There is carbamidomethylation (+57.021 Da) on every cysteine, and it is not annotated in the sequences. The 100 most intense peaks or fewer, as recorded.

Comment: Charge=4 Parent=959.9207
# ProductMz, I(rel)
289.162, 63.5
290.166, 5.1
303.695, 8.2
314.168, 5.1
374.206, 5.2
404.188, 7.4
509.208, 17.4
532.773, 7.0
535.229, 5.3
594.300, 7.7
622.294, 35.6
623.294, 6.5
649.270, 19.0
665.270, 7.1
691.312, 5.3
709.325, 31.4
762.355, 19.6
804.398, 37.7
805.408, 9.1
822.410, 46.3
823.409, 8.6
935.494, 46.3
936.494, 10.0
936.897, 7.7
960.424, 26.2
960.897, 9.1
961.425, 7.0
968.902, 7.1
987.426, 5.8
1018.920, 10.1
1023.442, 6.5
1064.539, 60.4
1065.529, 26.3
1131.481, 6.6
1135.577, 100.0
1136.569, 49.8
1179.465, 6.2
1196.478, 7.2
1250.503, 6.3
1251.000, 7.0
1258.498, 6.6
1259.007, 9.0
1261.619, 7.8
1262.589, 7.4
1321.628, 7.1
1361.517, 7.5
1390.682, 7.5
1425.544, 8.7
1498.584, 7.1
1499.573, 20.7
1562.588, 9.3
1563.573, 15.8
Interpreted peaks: y2 +NR (289.162); y3 +D (404.188); y4 +M (535.229); y5 +N (649.270); y6 +I (762.355); y8 +NM(+15.99) (1023.442); y12 (1425.544); y13 +H (1562.588); y17^2 (1018.920); y21^2 (1258.498); b5 (509.208); b6 +L (622.294); b7 +S (709.325); b8 +I (822.410); b9 +L (935.494); b10 +E (1064.539); b10^2 (532.773); b11 +A (1135.577); y10-64 (1131.481); b7-18 (691.312); b8-18 (804.398); b13-18 (1390.682); a6 (594.300); int LEA (314.168); int PYL (374.206); y2 isotope (290.166); b6 isotope (623.294); b8-18 isotope (805.408); b8 isotope (823.409); b9 isotope (936.494); y21^2 isotope (1259.007)
Potential peptides:
  AANDHLSILEAWSYNDTPYLHDDGDNM(+15.99)INMDNR (near certain, 99%)
Modifications: oxidation on M27
Monoisotopic mass: 3835.6479 Da
Precursor mass error: +1.5 ppm
Bonds covered: 17 of 32
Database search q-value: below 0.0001
From protein: Glucosyltransferase-SI (gtfC, P13470)
Organism: Streptococcus mutans

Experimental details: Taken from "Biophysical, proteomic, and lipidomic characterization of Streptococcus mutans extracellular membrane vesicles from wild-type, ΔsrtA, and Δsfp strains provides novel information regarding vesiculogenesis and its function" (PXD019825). Sample from Streptococcus mutans serotype C. Sample conditions: material: cytoplasmic membrane; medium: Terleckyj defined medium; genotype: srtA deletion. Protease: trypsin. The instrument was Q Exactive HF.